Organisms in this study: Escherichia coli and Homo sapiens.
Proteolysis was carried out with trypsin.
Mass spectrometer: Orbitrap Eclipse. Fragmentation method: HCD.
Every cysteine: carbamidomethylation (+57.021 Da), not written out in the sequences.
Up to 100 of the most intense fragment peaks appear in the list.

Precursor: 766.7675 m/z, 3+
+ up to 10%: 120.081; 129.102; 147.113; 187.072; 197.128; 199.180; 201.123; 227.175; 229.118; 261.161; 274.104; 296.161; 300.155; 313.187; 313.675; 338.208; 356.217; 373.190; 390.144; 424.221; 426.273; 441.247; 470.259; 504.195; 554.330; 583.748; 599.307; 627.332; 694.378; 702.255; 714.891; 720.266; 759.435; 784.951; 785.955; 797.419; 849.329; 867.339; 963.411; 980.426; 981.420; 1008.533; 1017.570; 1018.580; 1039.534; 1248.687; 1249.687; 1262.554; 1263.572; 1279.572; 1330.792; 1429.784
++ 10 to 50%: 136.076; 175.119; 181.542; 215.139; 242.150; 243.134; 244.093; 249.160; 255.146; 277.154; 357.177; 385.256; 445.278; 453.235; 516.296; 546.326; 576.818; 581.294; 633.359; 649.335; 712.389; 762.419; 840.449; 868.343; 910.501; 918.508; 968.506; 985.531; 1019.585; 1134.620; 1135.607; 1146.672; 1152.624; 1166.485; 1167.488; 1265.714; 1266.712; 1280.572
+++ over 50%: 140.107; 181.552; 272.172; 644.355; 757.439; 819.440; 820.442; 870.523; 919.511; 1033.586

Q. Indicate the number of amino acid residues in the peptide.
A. 18 residues long.

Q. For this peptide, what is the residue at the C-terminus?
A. R = arginine.

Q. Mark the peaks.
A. 175.12 = y1 +R, 272.17 = y2 +P, 385.26 = y3 +I, 516.30 = y4 +M, 644.36 = y5 +Q, 757.44 = y6 +I, 870.52 = y7 +L, 1033.59 = y8 +Y, 1146.67 = y9 +L, 1330.79 = y10 +K[+56.0262], 243.13 = b2 +EL, 356.22 = b3 +L, 599.31 = b5 +DQ, 712.39 = b6 +L, 840.45 = b7 +Q, 968.51 = b8 +Q, 1152.62 = b9 +K[+56.0262], 576.82 = b9^2, 1265.71 = b10 +L, 633.36 = b10^2, 714.89 = b11^2 +Y, 255.15 = y2-17, 627.33 = y5-17, 1019.59 = y16-18^2, 338.21 = b3-18, 453.24 = b4-18, 581.29 = b5-18, 694.38 = b6-18, 1134.62 = b9-18, 1135.61 = b9-17, 1248.69 = b10-17, 215.14 = a2, 199.18 = internal LL-28, 201.12 = internal LD-28, 227.18 = internal LL, 229.12 = internal LD, 242.15 = internal QL, 244.09 = internal DQ, 249.16 = internal LY-28, 277.15 = internal LY, 313.19 = internal QK[+56.0262], 357.18 = internal LDQ, 373.19 = internal IQM, 426.27 = internal QK[+56.0262]L, 441.25 = internal QQK[+56.0262], 470.26 = internal LLDQ, 554.33 = internal LQQK[+56.0262], 136.08 = Imm-Y, 1249.69 = b10-17 13C, 1266.71 = b10 13C

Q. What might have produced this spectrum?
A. ELLDQLQQK[+56.0262]LYLIQMIPR [90%]

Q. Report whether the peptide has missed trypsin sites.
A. Missed cleavages: none.

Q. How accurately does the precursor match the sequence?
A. m/z (calc) = 766.7679; error = -0.5 ppm.

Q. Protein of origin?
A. Dimethyladenosine transferase 2, mitochondrial (TFB2M, Q9H5Q4, Homo sapiens), residues 287 to 304.

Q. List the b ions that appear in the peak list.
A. b2, b3, b5, b6, b7, b8, b9, b10 and b11.